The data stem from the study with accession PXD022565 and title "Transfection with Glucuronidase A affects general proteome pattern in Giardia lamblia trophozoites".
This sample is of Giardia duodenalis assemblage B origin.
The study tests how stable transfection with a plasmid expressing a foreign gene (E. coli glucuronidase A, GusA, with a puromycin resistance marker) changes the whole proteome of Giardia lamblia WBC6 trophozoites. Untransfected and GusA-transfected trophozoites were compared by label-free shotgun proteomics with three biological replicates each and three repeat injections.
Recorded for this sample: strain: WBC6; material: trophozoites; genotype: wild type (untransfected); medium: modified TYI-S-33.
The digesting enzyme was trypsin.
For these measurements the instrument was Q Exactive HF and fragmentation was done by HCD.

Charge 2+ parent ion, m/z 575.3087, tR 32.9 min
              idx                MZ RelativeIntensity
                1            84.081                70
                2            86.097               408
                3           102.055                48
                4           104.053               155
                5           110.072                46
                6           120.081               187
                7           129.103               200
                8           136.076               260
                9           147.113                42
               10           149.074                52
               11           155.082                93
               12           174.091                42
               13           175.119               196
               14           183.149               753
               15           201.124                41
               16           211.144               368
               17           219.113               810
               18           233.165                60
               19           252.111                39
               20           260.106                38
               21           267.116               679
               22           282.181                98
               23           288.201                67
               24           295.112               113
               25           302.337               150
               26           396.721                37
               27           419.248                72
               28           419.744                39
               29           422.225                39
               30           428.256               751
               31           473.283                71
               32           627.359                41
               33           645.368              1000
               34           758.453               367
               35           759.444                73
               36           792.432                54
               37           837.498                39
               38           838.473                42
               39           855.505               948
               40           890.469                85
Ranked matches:
1) YMPLATNAIR (99%)
Mods: none | Elemental formula: C51H84N14O14S | Calculated mass: 1148.6012 Da | Precursor error: +1.4 ppm | Explained intensity: 75% | Protein match: NADH oxidase lateral transfer candidate/ CoA-disulfide reductase NAD(P)H (QR46_4660, A0A132NMW1) | Species: Giardia duodenalis | Neutral mass: 1148.603 Da | Residues the ladder does not order: Y1-M2, A5-T6, N7-A8
Marked peaks: Imm-L/I (86.097), Imm-M (104.053), Imm-Y (136.076), y1 (175.119), int(PL-CO) (183.149), int(PL) (211.144), a2 (267.116), int(PLA) (282.181), y2 (288.201), b2 (295.112), y8-H2O++ (419.248), y8-NH3++ (419.744), y8++ (428.256), y4 (473.283), y6-H2O (627.359), y6 (645.368), y7 (758.453), y8-H2O (837.498), y8-NH3 (838.473), y8 (855.505)